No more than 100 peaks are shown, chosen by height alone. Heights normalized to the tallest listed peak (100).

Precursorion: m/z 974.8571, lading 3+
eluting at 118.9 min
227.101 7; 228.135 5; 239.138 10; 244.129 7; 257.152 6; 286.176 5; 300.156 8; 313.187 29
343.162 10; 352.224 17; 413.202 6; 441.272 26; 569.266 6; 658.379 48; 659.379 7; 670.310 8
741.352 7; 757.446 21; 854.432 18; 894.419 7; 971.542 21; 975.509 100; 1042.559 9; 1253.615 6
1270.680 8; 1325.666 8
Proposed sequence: AQLVGSMNAGVNGLIAGVDLADVVPESVVK (0.60)
Precursor neutral mass: 2921.549 Da
Fragment matches: y6 at 658.379, b3 at 313.187, y7 at 757.446, y9 at 971.542, internal AGVD at 343.162, internal DLA at 300.156, y12 at 1270.680, internal PE at 227.101, y6 iso1 at 659.379, internal VGS at 244.129, internal VPES at 413.202, internal AGV at 228.135, internal SVV at 286.176

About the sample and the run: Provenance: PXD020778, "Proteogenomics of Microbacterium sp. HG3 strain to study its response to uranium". The material is from Microbacterium sp. Conditions of this sample: strain: HG3. Proteolysis was carried out with trypsin. Source instrument: Q Exactive HF.